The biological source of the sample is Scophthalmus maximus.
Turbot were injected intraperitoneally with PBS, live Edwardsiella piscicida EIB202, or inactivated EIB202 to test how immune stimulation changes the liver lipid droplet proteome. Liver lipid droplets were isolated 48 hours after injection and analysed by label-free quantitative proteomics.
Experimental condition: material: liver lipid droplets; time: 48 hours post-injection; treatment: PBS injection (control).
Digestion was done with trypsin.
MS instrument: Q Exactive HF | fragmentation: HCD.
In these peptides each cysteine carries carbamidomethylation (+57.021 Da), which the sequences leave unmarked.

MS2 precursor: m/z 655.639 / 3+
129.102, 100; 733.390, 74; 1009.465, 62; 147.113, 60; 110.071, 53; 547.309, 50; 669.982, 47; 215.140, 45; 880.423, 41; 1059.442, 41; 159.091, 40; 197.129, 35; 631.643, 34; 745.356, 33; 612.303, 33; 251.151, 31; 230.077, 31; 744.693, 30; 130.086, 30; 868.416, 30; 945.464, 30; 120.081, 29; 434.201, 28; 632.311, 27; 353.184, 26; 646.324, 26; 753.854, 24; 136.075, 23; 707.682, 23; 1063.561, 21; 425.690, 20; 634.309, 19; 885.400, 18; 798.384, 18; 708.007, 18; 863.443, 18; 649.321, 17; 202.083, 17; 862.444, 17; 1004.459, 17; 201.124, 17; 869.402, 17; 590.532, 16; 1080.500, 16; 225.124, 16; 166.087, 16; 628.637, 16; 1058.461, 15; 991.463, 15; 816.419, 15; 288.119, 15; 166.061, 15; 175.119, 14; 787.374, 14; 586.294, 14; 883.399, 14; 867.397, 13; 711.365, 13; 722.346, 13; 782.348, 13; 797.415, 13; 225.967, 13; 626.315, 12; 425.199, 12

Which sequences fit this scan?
{"DNTKPGANSAEM[+15.9949]WSEAIK": "99%"}

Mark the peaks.
129.102 -> y1-H2O, 130.086 -> y1-NH3, 147.113 -> y1, 159.091 -> Imm-W, 202.083 -> a2, 230.077 -> b2, 288.119 -> int SAE, 434.201 -> b9-H2O++, 547.309 -> y5, 634.309 -> prec-CH4SO+++, 733.390 -> y6, 753.854 -> y14++, 798.384 -> b8, 816.419 -> y7-CH4SO, 867.397 -> b9-H2O, 868.416 -> y16++, 880.423 -> y7, 885.400 -> b9, 945.464 -> y8-CH4SO, 991.463 -> y8-H2O, 1009.465 -> y8, 1080.500 -> y9

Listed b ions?
b2, b8 and b9.

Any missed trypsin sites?
The peptide contains none.

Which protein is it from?
ATP-dependent RNA helicase (DDX1, A0A2U9CTH4), residues 473 to 490 (not unique: other genes encoding it, 1).